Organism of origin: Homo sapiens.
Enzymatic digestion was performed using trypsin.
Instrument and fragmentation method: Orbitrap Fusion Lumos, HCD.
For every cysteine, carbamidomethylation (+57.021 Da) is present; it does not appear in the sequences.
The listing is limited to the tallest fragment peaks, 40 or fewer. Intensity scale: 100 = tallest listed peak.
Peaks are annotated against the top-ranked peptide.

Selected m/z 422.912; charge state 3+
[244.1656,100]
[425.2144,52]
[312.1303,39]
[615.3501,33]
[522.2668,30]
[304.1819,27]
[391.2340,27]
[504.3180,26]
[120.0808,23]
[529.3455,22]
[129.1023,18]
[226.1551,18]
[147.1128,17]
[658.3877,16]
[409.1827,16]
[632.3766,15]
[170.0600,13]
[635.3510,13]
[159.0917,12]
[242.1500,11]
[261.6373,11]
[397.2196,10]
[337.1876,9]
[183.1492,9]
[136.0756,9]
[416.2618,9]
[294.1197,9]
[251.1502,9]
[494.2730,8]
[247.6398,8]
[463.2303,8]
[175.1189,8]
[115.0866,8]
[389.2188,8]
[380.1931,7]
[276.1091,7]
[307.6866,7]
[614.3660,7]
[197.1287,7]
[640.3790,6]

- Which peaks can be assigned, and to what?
  m/z 147.1128: y1 +K
m/z 244.1656: y2 +P
m/z 391.2340: y3 +F
m/z 504.3180: y4 +L
m/z 632.3766: y5 +Q
m/z 312.1303: b3 +SSH
m/z 425.2144: b4 +L
m/z 522.2668: b5 +P
m/z 261.6373: b5²⁺
m/z 635.3510: b6 +I
m/z 129.1023: y1-H2O
m/z 226.1551: y2-H2O
m/z 615.3501: y5-NH3
m/z 294.1197: b3-H2O
m/z 397.2196: a4
m/z 494.2730: a5
m/z 242.1500: internal IQ
m/z 251.1502: internal HL
m/z 389.2188: internal QLF
m/z 120.0808: immonium F

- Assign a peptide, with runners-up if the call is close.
  SSHLPIQLFPK
Reliability: 99%

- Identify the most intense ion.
  Peak at m/z 244.1656, assigned y2: the last 2 residues (PK), charge 1+.

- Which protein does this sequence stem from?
  Sulfotransferase 2A1 (SULT2A1, Q06520), residues 97 to 107.

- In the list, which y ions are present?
  y1, y2, y3, y4 and y5.